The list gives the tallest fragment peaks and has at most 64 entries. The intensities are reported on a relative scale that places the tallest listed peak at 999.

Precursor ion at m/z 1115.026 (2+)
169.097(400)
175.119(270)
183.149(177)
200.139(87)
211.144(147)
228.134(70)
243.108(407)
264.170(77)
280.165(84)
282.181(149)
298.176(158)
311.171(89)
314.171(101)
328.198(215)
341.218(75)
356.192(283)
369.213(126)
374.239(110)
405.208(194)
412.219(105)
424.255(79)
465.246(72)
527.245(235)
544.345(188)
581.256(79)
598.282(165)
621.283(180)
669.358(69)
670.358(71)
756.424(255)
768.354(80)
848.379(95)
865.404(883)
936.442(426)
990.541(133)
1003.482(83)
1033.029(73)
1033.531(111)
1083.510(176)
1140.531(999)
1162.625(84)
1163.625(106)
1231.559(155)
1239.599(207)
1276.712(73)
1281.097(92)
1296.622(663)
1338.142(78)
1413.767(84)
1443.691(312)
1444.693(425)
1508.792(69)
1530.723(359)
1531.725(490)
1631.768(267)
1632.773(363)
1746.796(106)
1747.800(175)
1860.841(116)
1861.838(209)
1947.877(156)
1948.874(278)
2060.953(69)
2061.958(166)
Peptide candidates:
* APLSNDTSFGVGFAPFSETER (confidence 0.99)
Formula: C99H145N25O34
Calculated monoisotopic mass: 2228.0386 Da
Intensity explained: 75%
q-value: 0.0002
From protein: S-adenosylmethionine synthase (mat, O27429)
Species: Methanothermobacter thermautotrophicus
Stretches of unproven order: A1-P2, S17-E18, T19-E20
Peak labels: 1140.531 [y10] | 865.404 [y7] | 1296.622 [y12] | 1531.725 [y14 M+1] | 936.442 [y8] | 1444.693 [y13 M+1] | 169.097 [b2] | 1632.773 [y15 M+1] | 1530.723 [y14] | 1443.691 [y13] | 1948.874 [y18 M+1] | 175.119 [y1] | 1631.768 [y15] | 527.245 [int PLSND] | 1861.838 [y17 M+1] | 1239.599 [y11] | 405.208 [y3] | 621.283 [y5] | 183.149 [int PL-CO] | 1083.510 [y9] | 1747.800 [y16 M+1] | 2061.958 [y19 M+1] | 598.282 [b6] | 298.176 [int PLS] | 1947.877 [y18] | 282.181 [b3] | 211.144 [int PL] | 369.213 [b4] | 1860.841 [y17] | 1746.796 [y16] | 412.219 [int PLSN] | 848.379 [y7-NH3] | 280.165 [int PLS-H2O] | 768.354 [y6] | 581.256 [b6-NH3] | 264.170 [b3-H2O] | 341.218 [a4] | 465.246 [b5-H2O] | 2060.953 [y19]

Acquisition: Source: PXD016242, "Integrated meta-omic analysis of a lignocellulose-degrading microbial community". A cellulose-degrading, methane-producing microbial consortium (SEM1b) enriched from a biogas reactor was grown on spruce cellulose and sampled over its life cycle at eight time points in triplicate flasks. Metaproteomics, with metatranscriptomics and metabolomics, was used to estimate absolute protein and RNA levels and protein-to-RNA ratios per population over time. Sample details: organism: SEM1b microbial consortium (Ruminiclostridium thermocellum, Coprothermobacter proteolyticus, Methanothermobacter thermautotrophicus and others); material: cells from culture; medium: spruce cellulose medium; time: 13 h. Protease for the digest: trypsin. Instrument = Q Exactive; fragmentation = HCD.